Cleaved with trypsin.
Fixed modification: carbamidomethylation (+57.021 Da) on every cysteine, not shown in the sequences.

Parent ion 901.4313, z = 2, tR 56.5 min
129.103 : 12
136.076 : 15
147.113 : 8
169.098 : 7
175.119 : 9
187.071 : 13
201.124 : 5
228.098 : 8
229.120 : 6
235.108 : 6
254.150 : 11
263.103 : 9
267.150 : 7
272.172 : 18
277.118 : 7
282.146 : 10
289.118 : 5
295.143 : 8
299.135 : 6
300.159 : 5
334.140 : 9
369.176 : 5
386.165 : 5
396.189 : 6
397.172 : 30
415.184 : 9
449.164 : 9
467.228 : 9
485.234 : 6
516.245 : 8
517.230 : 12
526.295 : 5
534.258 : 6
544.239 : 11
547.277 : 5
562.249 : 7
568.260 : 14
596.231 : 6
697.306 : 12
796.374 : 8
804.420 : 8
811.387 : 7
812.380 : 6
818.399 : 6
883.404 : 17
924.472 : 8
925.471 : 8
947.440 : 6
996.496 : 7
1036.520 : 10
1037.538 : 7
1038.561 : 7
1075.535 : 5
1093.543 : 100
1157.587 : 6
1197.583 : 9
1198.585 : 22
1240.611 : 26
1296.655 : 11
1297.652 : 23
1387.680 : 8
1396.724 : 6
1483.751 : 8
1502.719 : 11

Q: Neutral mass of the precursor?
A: Neutral mass = 2 × (m/z − 1.00728) = 1800.848 Da.

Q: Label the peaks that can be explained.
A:
m/z 1093.54: y_9
m/z 397.17: b_4-H2O
m/z 1240.61: y_10
m/z 883.40: y_7
m/z 136.08: immonium Y
m/z 568.26: y_4
m/z 187.07: b_2
m/z 697.31: y_5
m/z 129.10: y_1-H2O
m/z 544.24: b_5-H2O
m/z 1502.72: y_12
m/z 282.15: b_3-H2O
m/z 263.10: int(DF)
m/z 415.18: b_4
m/z 295.14: int(FF)
m/z 147.11: y_1
m/z 1387.68: y_11
m/z 796.37: y_6
m/z 562.25: b_5
m/z 267.15: int(FF-CO)
m/z 996.50: y_8
m/z 235.11: int(DF-CO)
m/z 534.26: a_5
m/z 229.12: int(ID)
m/z 547.28: y_9 2+
m/z 1075.54: y_9-H2O
m/z 201.12: int(LS)
m/z 300.16: b_3

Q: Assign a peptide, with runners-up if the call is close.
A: {"EGIDFFPLSVEYEEK": "99%"}

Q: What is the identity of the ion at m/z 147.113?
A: At m/z 147.113: y_1, corresponding to the last residue (K), charge 1+.